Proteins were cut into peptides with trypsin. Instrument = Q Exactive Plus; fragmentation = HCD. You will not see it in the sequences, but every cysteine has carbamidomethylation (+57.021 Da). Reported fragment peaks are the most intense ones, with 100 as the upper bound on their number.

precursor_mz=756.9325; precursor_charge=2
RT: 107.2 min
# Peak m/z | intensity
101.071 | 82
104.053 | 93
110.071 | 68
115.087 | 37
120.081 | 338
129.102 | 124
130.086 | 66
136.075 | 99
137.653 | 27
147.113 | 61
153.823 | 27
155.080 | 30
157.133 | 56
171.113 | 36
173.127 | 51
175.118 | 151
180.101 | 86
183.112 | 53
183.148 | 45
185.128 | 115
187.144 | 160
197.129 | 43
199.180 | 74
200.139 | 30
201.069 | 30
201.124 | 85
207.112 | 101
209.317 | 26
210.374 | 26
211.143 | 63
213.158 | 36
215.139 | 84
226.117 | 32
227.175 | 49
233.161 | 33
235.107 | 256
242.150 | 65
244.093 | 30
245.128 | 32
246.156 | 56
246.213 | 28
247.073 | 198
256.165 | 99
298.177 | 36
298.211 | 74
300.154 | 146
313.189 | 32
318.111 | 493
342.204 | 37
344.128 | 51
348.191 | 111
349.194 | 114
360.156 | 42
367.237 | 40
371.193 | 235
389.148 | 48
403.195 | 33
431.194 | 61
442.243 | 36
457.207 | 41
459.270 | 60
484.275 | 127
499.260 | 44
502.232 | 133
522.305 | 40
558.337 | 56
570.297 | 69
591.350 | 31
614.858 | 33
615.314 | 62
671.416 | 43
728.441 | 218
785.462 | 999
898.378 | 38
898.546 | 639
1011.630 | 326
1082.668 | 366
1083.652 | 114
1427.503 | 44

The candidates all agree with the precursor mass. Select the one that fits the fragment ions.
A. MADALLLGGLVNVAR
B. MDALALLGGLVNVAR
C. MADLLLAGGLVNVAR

B. Matched b and y fragment ions: 13 for A, 15 for B and 10 for C.

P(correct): 0.99
Fragment annotation: y8 (785.46); y9 (898.55); b3 (318.11); y11 (1082.67); y10 (1011.63); int(DALA) (371.19); y7 (728.44); b2 (247.07); y1 (175.12); int(DAL) (300.15); b5 (502.23); int(AL) (185.13); int(ALA) (256.17); M immonium (104.05); int(LAL) (298.21); int(LL-CO) (199.18); b6 (615.31); b4 (431.19); y4 (459.27); int(AL-CO) (157.13); y5 (558.34); y2 (246.16); int(LL) (227.18); y6 (671.42); int(LG) (171.11); int(LV) (213.16); y4-NH3 (442.24); int(VNV) (313.19)